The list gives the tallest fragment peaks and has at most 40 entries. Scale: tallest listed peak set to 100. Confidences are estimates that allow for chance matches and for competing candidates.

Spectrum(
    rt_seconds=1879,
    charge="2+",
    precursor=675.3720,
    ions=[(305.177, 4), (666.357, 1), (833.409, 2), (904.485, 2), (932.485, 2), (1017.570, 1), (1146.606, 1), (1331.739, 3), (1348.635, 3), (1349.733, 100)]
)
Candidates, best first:
#1 VRDLYEGVLTGK (confidence 90%)
PTMs: none; Formula: C60H100N16O19; Calculated monoisotopic mass: 1348.7351 Da; Precursor mass error: -4.2 ppm; Share of listed intensity explained: 10%; Bond coverage: 4 of 11; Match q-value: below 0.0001; Measured neutral mass: 1348.729 Da
Assignments:
305.18  y3
666.36  parent-H2O^2
833.41  b7
904.49  a8
932.49  b8
1146.61  b10

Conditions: Proteolysis: trypsin.